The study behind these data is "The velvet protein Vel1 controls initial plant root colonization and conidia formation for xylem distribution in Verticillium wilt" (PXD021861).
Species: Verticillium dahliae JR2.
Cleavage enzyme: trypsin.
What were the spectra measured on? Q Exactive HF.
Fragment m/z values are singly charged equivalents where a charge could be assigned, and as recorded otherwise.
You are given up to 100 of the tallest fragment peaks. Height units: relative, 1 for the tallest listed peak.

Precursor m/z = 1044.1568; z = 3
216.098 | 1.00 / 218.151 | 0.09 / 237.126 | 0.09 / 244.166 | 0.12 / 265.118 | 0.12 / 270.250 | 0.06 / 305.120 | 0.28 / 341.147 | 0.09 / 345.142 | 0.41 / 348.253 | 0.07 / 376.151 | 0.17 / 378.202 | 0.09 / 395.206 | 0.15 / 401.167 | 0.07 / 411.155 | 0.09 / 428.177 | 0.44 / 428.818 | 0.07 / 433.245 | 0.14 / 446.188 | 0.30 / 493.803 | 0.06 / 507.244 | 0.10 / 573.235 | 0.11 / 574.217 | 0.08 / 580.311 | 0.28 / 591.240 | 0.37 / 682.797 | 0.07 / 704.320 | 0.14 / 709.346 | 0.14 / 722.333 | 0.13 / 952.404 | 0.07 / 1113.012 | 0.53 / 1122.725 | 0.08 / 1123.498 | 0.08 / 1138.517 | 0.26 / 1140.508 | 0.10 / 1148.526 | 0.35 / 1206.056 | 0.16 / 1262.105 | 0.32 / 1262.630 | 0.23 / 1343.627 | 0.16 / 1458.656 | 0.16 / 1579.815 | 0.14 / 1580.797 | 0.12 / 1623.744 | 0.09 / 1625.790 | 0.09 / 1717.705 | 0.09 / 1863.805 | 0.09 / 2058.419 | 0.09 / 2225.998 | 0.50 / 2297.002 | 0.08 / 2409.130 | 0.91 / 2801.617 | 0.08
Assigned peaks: y2 (218.151), y4 (433.245), y5 (580.311), y6 (709.346), y9 (1138.517), y19++ (1113.012), y20++ (1148.526), y21 (2409.130), b2 (216.098), b3 (345.142), b4 (446.188), b6 (722.333), b4-H2O (428.177), b5-H2O (591.240), b6-H2O (704.320), TY-CO internal (237.126), TY internal (265.118), TYL internal (378.202), ETYL internal (507.244)
ID: SQETYLIAGVDNTDTLRDWNEEFQSAK, 90%
Mods: none | Precursor mass error: -1.3 ppm | Share of listed intensity explained: 58% | From protein: Clustered mitochondria protein homolog (CLU1, A0A444RVN0) | Residues: 341-367 | Taxon: Verticillium dahliae | Neutral mass: 3129.449 Da | Order not fixed by the main ion series: S1-Q2, Y5-L6, G9-D18, W19-E21, Q24-S25, A26-K27